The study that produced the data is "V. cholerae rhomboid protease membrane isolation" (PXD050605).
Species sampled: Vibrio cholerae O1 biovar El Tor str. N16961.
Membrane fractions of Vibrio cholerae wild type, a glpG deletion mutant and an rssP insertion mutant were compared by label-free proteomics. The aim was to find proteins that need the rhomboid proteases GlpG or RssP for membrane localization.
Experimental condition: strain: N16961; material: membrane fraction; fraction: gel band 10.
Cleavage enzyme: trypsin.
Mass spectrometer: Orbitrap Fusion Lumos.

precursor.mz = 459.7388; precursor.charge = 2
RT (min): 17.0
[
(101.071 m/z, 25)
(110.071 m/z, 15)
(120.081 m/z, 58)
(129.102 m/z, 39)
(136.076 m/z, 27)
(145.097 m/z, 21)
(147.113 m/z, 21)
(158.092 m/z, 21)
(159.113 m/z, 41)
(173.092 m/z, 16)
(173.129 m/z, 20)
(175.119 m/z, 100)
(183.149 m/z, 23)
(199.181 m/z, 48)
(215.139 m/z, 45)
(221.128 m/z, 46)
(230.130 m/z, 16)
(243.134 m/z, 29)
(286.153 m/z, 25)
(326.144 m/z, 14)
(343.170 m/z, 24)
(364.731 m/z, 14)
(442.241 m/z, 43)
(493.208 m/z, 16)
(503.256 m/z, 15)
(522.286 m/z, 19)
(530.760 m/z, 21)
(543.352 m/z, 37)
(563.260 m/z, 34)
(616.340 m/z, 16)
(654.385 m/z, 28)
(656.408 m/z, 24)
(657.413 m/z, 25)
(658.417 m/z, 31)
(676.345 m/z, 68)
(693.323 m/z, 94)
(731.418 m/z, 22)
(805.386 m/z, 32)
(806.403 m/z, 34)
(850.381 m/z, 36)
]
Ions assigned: 175.119 (y(1) +R), 563.260 (y(4) +C(cam)EV), 676.345 (y(5) +L), 805.386 (y(6) +E), 243.134 (b(2) +LE), 158.092 (y(1)-NH3), 215.139 (a(2))
Interpretation: LELC(cam)EVR
Conf.: 98%
Elemental formula: C38H67N11O13S | Theoretical neutral mass: 917.4641 Da | Cleavages seen: 4 of 6 | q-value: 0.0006 | Precursor neutral mass: 917.463 Da | Order not fixed by the main ion series: C4-V6